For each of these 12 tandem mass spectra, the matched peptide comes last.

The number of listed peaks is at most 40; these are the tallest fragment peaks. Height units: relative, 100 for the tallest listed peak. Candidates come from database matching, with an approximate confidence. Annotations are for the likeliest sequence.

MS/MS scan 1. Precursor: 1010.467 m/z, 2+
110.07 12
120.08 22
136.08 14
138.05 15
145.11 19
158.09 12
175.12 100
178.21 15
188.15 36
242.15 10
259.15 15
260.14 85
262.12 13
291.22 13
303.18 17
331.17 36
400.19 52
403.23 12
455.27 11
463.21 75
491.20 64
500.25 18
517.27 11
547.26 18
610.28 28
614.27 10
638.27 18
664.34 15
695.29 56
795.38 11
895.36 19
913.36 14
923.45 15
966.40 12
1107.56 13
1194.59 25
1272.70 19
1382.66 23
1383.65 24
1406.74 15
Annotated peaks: 175.12: y1, 403.23: y3, 517.27: y4, 664.34: y5, 795.38: y6, 923.45: y7, 1107.56: y9, 1194.59: y10, 1382.66: y12, 260.14: b1, 331.17: b2, 491.20: b3, 638.27: b4, 695.29: b5, 913.36: b7, 158.09: y1-NH3, 500.25: y4-NH3, 895.36: b7-H2O, 966.40: b8-H2O, 303.18: a2, 463.21: a3, 610.28: a4, 242.15: int IQ, 262.12: int FN, 120.08: Imm-F, 145.11: whole tag, 1383.65: y12 isotope
Best match: [+144.1021]-DAC[+57.0215]FGMSAIQMFNLDR
Confidence in the match: 99%
Close rivals: none

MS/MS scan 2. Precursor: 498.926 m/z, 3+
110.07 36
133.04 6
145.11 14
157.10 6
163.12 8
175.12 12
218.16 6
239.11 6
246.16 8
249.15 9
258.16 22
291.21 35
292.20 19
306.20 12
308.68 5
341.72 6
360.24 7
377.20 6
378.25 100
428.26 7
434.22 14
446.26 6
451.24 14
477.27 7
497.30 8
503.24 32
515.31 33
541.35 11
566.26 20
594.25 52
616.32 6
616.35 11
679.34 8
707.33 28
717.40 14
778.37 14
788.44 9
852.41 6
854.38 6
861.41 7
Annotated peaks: 291.21: y1, 378.25: y2, 515.31: y3, 258.16: y3 2+, 616.35: y4, 308.68: y4 2+, 717.40: y5, 788.44: y6, 246.16: b1, 377.20: b2, 434.22: b3, 594.25: b4, 707.33: b5, 778.37: b6, 360.24: y2-H2O, 497.30: y3-H2O, 249.15: y3-H2O 2+, 861.41: b7-H2O, 218.16: a1, 566.26: a4, 679.34: a5, 239.11: int TH, 110.07: Imm-H, 133.04: Imm-C(cam), 145.11: whole tag
Best match: [+144.1021]-TMGC[+57.0215]LATTHSK[+144.1021]
Confidence in the match: 99%
Close rivals: none

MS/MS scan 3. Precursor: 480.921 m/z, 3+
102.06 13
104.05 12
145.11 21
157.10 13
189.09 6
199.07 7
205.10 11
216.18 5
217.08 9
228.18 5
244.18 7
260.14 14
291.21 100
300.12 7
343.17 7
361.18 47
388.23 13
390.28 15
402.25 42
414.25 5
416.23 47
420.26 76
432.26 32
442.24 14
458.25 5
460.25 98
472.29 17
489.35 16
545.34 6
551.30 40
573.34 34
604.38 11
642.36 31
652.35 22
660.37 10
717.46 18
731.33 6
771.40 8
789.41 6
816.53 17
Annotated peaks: 291.21: y1, 420.26: y2, 551.30: y3, 652.35: y4, 260.14: b1, 361.18: b2, 460.25: b3, 573.34: b4, 660.37: b5, 789.41: b6, 402.25: y2-H2O, 343.17: b2-H2O, 442.24: b3-H2O, 642.36: b5-H2O, 771.40: b6-H2O, 432.26: a3, 545.34: a4, 189.09: int SE-CO, 199.07: int SE-H2O, 217.08: int SE, 102.06: Imm-E, 104.05: Imm-M, 145.11: whole tag
Best match: [+144.1021]-DTVISETMEK[+144.1021]
Confidence in the match: 99%
Close rivals: none

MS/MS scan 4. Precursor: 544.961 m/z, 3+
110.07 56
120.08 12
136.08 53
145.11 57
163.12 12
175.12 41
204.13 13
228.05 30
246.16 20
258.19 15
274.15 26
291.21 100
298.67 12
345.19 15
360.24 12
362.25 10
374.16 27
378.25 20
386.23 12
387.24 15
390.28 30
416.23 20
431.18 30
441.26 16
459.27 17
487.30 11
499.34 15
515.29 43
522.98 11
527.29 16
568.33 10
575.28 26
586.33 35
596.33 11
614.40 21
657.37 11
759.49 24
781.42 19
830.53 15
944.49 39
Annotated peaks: 291.21: y1, 390.28: y2, 575.28: b4, 487.30: y3-H2O, 145.11: whole tag
Best match: [+144.1021]-SDIDVSGPNVDVK[+144.1021]
Confidence in the match: 90%
Close rivals: none

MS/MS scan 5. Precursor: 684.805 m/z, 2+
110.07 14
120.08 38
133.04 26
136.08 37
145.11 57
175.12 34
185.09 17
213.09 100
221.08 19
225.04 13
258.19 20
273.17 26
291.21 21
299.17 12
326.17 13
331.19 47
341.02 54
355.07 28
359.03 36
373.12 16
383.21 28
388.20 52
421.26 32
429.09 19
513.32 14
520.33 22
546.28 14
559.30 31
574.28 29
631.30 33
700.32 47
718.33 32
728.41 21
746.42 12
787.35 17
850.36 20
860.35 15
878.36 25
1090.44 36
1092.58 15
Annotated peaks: 273.17: b1, 388.20: b2, 574.28: b3, 631.30: b4, 718.33: b5, 878.36: b6, 1090.44: b8, 700.32: b5-H2O, 860.35: b6-H2O, 546.28: a3, 850.36: a6, 326.17: int PDI, 373.12: int C[+57.0215]PD, 120.08: Imm-F, 133.04: Imm-C(cam), 145.11: whole tag
Best match: [+144.1021]-QDWGSC[+57.0215]PDIF
Confidence in the match: 99%
Close rivals: none

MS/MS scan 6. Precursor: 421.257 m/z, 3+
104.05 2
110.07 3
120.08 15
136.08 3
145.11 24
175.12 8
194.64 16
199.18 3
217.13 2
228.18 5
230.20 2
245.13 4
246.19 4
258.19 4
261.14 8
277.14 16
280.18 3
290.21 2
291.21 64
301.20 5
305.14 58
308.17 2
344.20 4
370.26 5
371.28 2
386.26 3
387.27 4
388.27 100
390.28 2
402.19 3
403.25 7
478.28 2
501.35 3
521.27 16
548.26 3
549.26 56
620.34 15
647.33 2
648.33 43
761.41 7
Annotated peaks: 291.21: y1, 388.27: y2, 194.64: y2 2+, 501.35: y3, 648.33: b5, 761.41: b6, 370.26: y2-H2O, 620.34: a5, 145.11: whole tag
Best match: [+144.1021]-DSLSTLIPK[+144.1021]
Confidence in the match: 95%
Close rivals: none

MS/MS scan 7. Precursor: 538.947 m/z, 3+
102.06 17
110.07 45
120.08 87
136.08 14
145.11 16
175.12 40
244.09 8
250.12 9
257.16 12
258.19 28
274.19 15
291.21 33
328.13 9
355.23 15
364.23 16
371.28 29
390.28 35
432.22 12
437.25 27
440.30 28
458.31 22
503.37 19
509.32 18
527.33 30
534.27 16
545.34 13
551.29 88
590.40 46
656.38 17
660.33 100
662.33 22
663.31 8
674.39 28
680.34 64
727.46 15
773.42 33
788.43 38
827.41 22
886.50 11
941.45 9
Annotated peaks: 175.12: y1, 274.19: y2, 437.25: y3, 551.29: y4, 680.34: y5, 827.41: y6, 941.45: y7, 258.19: b1, 371.28: b2, 458.31: b3, 545.34: b4, 674.39: b5, 788.43: b6, 257.16: y2-NH3, 534.27: y4-NH3, 662.33: y5-H2O, 663.31: y5-NH3, 440.30: b3-H2O, 527.33: b4-H2O, 656.38: b5-H2O, 244.09: int EN, 102.06: Imm-E, 120.08: Imm-F, 136.08: Imm-Y, 145.11: whole tag
Best match: [+144.1021]-LISSENFENYVR
Confidence in the match: 99%
Close rivals: none

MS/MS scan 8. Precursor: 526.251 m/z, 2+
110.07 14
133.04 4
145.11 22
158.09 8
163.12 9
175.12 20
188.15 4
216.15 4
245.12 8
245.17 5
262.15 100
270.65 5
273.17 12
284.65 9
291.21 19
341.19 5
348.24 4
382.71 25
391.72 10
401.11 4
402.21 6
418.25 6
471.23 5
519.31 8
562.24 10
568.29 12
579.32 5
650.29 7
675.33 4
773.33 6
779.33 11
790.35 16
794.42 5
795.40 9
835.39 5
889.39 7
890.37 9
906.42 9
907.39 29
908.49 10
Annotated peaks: 175.12: y1, 262.15: y2, 650.29: y5, 779.33: y6, 273.17: b1, 402.21: b2, 562.24: b3, 675.33: b4, 790.35: b5, 158.09: y1-NH3, 245.12: y2-NH3, 773.33: b5-NH3, 245.17: a1, 133.04: Imm-C(cam), 145.11: whole tag
Best match: [+144.1021]-QEC[+57.0215]LDSR
Confidence in the match: 99%
Close rivals: none

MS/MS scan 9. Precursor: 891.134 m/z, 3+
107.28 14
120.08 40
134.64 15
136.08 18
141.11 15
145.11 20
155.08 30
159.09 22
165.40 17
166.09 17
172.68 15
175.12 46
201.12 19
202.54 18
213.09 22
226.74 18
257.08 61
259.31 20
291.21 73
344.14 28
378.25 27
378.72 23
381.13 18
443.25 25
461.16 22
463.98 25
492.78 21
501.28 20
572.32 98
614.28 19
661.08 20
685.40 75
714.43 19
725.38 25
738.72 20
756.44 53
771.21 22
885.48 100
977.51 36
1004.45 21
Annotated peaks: 291.21: y1, 378.25: y2, 977.51: y8, 501.28: b3, 572.32: b4, 685.40: b5, 756.44: b6, 885.48: b7, 145.11: whole tag
Best match: [+144.1021]-VQEAIAEVAAELNPDGSAQQQSK[+144.1021]
Confidence in the match: 90%
Close rivals: none

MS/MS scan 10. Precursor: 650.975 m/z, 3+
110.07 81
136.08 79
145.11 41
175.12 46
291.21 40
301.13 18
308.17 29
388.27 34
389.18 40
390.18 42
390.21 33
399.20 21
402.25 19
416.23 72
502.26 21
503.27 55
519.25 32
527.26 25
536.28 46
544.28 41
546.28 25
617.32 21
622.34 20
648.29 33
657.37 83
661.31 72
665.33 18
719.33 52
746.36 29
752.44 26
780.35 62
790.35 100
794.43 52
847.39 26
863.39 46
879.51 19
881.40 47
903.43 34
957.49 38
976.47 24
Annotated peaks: 175.12: y1, 790.35: y13 2+, 617.32: b5, 746.36: b6, 136.08: Imm-Y, 145.11: whole tag
Best match: [+144.1021]-GIGMNEPLVDC[+57.0215]EGYPR
Confidence in the match: 90%
Close rivals: none

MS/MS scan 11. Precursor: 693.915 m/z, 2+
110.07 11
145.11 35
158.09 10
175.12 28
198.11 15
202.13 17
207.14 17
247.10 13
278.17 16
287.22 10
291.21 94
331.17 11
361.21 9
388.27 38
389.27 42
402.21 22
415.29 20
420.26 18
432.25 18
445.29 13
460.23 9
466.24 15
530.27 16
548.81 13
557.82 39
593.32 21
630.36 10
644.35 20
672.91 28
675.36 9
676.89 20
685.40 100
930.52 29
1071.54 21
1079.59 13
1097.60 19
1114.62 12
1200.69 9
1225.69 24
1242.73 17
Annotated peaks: 291.21: y1, 420.26: y2, 930.52: y7, 548.81: b8 2+, 1079.59: b8-NH3, 685.40: p-NH3 2+, 145.11: whole tag
Best match: [+144.1021]-RRPGGWLEK[+144.1021]
Confidence in the match: 90%
Close rivals: none

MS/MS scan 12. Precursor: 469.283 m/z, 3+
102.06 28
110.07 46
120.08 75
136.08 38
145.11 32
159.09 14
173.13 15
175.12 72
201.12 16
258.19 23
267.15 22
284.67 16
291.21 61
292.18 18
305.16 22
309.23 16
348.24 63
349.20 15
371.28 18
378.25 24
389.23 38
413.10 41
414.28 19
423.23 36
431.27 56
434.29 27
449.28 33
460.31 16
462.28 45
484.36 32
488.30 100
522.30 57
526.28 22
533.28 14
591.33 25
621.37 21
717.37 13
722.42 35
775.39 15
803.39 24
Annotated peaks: 175.12: y1, 423.23: y3, 522.30: y4, 621.37: y5, 722.42: y6, 258.19: b1, 389.23: b2, 488.30: b3, 460.31: a3, 120.08: Imm-F, 145.11: whole tag
Best match: [+144.1021]-LMVPVTVVFTR
Confidence in the match: 99%
Close rivals: none

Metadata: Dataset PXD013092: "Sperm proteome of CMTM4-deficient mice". The biological source of the sample is Mus musculus. Sample details: material: sperm; itraq mix: Cmtm4 knockout and wild type. Enzymatic digestion was performed using trypsin. Data acquired on Q Exactive.